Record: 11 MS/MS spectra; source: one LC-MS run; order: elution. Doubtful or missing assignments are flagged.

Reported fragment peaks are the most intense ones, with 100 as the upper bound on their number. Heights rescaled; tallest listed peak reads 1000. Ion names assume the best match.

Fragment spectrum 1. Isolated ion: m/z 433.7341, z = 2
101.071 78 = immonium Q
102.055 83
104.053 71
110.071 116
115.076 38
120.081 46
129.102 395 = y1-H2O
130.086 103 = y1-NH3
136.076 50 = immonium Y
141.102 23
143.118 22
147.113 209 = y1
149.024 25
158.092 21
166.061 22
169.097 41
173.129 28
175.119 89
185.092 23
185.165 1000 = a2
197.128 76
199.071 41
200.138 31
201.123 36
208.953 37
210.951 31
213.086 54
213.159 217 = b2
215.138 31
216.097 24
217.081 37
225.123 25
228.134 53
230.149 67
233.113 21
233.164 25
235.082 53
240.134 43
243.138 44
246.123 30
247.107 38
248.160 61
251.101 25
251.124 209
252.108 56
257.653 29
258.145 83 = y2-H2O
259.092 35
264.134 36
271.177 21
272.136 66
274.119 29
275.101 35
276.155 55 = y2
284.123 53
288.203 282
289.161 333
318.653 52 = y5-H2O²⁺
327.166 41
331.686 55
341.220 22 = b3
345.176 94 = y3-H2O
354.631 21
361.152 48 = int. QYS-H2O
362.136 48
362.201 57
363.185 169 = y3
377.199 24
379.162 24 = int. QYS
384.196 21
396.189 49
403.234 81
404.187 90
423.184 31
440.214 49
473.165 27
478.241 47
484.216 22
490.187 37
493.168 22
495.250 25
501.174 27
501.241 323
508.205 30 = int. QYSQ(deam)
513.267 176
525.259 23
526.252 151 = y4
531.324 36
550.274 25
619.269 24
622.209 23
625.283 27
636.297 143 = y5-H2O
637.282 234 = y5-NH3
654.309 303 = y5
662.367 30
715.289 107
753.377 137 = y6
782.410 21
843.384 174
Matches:
* LVQYSQ(deam)K	almost certain
Precursor error: -1.0 ppm
Observed mass: 865.454 Da
Residues whose order the peaks leave open: none

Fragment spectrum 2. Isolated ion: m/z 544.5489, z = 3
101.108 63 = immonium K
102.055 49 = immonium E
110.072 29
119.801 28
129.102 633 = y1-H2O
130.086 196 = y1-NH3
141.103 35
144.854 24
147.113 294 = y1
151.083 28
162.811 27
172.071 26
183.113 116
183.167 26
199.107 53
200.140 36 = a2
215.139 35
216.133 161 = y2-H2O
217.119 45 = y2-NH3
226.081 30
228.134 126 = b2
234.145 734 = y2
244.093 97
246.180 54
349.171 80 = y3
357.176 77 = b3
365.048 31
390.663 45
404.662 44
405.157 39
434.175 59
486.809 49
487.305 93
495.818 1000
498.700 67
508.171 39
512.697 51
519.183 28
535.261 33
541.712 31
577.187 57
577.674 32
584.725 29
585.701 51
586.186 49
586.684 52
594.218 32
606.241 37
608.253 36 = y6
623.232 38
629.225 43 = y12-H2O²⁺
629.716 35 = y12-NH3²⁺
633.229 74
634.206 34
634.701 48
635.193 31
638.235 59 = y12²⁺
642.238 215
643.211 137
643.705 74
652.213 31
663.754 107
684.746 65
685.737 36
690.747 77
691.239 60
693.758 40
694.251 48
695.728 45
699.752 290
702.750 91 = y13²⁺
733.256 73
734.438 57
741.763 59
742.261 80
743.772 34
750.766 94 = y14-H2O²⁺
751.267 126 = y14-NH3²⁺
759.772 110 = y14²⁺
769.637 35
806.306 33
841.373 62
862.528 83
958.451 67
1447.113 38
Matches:
* INELEGNSEGSDDSK, carrying a calcium ion in place of two protons (+37.947 Da) at an undetermined site	highly likely
Observed mass: 1630.625 Da

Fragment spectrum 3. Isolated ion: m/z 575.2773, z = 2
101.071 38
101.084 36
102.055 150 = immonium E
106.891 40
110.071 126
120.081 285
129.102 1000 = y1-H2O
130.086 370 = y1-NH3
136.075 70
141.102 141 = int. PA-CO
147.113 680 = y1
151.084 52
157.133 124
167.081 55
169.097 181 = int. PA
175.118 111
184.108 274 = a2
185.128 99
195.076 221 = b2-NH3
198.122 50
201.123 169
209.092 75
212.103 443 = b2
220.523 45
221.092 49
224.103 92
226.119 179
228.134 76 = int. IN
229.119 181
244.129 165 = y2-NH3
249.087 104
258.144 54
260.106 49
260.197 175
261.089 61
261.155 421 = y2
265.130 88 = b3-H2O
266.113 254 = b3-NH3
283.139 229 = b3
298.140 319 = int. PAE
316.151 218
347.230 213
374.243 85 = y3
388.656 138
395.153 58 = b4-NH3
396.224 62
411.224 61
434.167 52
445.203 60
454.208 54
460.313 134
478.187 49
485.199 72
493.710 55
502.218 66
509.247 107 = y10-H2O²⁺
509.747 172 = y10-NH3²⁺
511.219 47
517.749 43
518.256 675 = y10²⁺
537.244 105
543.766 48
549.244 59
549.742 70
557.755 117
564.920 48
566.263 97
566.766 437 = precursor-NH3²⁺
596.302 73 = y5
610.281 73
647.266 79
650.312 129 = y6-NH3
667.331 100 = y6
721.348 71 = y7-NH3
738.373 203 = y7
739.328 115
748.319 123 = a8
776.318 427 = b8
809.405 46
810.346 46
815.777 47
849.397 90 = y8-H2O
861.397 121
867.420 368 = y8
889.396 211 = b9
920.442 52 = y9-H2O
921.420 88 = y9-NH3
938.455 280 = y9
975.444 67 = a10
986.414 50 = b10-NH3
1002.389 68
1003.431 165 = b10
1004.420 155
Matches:
* NPAEAAAEINK plus a sodium ion in place of a proton (+21.982 Da), site not determined	highly likely
Observed mass: 1148.540 Da

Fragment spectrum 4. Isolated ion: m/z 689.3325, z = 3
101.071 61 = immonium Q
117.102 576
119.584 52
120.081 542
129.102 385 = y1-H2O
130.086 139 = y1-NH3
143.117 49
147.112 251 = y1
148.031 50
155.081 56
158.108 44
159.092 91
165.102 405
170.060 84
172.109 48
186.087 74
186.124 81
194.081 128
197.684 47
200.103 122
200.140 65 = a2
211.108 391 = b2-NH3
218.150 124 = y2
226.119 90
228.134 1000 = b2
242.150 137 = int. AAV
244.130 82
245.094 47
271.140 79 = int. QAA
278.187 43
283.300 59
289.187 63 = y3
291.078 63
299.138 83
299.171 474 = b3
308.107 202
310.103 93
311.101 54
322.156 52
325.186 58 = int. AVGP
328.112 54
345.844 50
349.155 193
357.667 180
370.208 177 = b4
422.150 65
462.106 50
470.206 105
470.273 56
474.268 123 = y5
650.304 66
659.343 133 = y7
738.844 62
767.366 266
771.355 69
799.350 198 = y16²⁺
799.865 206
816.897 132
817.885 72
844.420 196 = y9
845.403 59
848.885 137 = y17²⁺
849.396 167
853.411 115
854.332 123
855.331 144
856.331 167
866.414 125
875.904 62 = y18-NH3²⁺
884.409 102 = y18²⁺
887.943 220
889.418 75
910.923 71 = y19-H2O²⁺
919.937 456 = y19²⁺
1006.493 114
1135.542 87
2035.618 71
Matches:
* VQAAVGPMTESLGQGQGQAAK and a potassium ion in place of a proton (+37.956 Da), position not fixed by the fragments	highly likely
Observed mass: 2064.976 Da

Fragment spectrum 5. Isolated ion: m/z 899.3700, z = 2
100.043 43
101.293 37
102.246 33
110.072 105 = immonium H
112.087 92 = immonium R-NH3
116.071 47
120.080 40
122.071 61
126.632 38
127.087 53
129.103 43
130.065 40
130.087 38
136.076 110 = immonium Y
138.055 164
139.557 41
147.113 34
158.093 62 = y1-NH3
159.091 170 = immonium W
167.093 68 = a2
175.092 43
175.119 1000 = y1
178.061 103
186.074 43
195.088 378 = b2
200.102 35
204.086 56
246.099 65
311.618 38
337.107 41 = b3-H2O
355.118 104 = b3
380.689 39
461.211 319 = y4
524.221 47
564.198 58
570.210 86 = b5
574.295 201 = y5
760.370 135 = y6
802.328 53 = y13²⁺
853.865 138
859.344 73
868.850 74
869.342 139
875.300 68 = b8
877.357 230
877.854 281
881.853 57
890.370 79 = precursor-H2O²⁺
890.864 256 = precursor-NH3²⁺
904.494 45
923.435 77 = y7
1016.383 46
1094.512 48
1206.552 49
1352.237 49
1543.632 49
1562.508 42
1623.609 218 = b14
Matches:
* GHC(cam)NTPGEYWLGNDR and a sodium ion in place of a proton (+21.982 Da), position not fixed by the fragments	highly likely
Observed mass: 1796.725 Da

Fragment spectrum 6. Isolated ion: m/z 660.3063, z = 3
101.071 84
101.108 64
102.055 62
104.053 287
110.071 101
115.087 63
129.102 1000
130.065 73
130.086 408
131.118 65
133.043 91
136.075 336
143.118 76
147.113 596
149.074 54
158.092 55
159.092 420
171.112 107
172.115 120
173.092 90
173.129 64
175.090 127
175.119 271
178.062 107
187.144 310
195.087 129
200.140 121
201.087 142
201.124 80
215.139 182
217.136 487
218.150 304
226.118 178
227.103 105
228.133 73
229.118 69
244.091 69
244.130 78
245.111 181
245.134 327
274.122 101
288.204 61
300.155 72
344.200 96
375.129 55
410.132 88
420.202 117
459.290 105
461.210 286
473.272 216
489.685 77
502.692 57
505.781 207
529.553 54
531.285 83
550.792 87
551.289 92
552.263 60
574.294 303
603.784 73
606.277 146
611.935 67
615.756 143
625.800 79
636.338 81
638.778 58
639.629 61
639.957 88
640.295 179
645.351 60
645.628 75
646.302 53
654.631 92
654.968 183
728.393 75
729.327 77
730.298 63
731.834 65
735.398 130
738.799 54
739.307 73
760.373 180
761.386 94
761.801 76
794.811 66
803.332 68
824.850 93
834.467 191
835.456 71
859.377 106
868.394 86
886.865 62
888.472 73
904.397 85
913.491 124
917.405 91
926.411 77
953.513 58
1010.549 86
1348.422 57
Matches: unassigned
Observed mass: 1977.897 Da

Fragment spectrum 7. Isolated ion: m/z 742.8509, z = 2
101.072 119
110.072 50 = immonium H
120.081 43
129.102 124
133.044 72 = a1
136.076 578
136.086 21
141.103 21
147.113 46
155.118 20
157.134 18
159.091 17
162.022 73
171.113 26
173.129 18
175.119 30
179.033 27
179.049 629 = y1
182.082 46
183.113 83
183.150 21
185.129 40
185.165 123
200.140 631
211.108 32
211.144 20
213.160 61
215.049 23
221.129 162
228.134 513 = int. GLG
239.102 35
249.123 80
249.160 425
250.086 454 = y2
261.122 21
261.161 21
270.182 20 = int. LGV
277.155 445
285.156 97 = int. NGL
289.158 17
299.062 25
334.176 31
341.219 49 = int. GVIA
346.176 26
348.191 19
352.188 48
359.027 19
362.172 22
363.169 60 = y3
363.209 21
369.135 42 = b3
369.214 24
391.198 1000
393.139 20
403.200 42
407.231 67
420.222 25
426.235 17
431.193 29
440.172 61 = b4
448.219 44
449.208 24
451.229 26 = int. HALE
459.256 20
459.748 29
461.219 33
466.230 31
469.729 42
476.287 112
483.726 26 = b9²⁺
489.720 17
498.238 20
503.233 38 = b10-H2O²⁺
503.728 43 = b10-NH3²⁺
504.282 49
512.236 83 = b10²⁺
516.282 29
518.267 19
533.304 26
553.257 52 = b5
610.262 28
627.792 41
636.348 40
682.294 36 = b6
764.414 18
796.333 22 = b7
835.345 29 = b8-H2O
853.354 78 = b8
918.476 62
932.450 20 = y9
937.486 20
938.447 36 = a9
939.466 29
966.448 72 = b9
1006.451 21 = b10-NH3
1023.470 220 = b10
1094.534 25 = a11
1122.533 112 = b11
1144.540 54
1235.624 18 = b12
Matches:
* C(cam)AHALENGLGVIAC(cam)	almost certain
Precursor error: -2.6 ppm
Observed mass: 1483.687 Da
Residues whose order the peaks leave open: C1-H3

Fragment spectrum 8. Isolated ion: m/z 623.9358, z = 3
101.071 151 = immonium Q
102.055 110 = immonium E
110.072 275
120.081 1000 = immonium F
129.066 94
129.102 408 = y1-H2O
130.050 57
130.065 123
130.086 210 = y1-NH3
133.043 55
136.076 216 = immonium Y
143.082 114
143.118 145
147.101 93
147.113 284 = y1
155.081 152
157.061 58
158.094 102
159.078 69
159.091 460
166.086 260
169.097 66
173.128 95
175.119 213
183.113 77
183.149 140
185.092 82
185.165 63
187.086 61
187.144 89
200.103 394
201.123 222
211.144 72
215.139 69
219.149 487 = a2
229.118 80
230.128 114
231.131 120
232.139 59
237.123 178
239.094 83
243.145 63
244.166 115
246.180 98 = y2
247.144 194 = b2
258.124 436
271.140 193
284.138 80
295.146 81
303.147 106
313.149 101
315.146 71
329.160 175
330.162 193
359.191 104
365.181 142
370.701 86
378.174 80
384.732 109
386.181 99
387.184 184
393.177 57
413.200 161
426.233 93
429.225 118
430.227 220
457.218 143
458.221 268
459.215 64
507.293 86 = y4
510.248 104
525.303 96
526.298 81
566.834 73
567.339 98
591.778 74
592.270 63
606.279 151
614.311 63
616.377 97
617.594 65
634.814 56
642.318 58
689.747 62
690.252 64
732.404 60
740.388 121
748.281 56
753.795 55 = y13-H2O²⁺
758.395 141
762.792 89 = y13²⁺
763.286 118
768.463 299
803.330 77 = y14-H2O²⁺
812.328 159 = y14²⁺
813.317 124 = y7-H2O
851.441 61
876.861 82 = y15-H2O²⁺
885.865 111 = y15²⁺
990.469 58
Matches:
* VFVEAQDYSGNDFNVK + a calcium ion in place of two protons (+37.947 Da) (site open)	about even
Observed mass: 1868.786 Da

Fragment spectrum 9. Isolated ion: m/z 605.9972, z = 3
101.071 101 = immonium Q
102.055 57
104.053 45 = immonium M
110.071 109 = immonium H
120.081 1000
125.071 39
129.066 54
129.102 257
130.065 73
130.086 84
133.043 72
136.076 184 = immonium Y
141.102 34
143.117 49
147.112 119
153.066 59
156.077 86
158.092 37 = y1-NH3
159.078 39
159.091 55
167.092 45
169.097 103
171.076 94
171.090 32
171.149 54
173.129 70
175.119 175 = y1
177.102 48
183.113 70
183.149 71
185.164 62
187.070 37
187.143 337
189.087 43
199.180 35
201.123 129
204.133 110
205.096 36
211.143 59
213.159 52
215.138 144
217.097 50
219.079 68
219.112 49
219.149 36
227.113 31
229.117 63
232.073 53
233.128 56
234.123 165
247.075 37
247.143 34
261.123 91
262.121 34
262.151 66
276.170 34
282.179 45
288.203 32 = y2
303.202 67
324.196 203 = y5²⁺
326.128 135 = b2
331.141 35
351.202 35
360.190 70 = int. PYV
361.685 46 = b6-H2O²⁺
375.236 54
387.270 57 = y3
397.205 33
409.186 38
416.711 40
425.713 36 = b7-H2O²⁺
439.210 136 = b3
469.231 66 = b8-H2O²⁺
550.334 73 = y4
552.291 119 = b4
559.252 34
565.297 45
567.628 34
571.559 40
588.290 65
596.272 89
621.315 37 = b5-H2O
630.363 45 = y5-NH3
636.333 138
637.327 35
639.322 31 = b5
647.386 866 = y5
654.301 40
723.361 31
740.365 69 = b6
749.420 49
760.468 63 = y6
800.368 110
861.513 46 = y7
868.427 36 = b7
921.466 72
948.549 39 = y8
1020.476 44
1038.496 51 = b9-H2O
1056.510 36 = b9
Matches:
* MH(cam)LLSTQSTIPYVLR	about even
* (cam)-MHLLSTQSTIPYVLR	less likely
The doubt is over which residue is modified.
Observed mass: 1814.970 Da

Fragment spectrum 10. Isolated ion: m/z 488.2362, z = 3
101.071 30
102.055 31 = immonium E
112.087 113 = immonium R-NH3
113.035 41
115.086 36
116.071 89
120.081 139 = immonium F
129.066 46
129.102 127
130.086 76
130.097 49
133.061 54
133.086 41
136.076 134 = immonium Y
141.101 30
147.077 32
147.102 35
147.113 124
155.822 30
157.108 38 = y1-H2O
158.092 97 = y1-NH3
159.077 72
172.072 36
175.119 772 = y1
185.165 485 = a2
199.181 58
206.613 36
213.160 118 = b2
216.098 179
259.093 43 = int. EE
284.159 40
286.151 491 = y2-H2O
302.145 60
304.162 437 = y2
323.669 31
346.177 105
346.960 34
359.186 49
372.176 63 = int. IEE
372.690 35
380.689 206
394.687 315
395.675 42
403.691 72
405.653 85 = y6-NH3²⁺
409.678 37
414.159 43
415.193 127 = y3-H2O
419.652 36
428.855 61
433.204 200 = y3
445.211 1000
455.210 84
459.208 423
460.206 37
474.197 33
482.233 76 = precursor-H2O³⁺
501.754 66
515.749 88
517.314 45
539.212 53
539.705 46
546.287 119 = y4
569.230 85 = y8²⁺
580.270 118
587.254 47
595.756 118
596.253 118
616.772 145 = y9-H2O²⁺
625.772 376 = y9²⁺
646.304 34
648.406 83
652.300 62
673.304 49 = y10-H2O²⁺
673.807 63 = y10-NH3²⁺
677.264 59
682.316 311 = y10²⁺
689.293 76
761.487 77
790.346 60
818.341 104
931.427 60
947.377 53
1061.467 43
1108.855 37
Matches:
* VLLYFNEIEER + a potassium ion in place of a proton (+37.956 Da) (site open)	highly likely
Observed mass: 1461.687 Da

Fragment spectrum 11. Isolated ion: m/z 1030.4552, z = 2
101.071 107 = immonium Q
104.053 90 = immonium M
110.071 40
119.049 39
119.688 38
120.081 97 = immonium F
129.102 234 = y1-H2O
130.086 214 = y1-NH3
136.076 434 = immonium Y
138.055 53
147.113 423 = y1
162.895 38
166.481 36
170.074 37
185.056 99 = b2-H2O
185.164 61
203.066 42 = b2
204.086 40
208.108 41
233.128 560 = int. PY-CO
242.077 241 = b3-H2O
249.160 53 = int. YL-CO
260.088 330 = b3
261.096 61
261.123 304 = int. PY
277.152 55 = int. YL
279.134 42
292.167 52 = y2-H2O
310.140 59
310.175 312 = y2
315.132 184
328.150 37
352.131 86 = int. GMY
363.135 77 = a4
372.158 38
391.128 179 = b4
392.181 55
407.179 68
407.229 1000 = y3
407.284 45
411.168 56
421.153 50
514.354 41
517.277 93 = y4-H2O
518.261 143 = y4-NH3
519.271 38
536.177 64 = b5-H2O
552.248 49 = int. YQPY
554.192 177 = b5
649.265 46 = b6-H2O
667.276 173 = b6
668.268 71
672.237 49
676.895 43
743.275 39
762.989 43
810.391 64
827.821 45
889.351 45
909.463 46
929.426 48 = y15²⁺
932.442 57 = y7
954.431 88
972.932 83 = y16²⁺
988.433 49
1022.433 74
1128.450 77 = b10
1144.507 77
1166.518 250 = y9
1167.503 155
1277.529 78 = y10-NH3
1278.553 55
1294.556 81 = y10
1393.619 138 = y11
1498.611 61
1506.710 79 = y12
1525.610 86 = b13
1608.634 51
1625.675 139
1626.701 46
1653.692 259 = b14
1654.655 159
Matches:
* DSGMYLVQPDSFYQPYK and a sodium ion in place of a proton (+21.982 Da), position not fixed by the fragments	highly likely
Observed mass: 2058.896 Da

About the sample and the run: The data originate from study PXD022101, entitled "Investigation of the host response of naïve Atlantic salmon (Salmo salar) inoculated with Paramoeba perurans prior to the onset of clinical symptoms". The specimen is from Salmo salar. Serum diluted in Tris/SDS buffer, reduced with DTT, FASP clean-up, iodoacetamide alkylation, trypsin digestion, C18 StageTip desalting; 60 min C18 nanoLC gradient, Q Exactive data-dependent top-12 HCD, label-free. Recorded for this sample: material: blood serum. Peptides were produced with trypsin as the protease. The peptide ions were fragmented by HCD; the mass spectrometer was Q Exactive.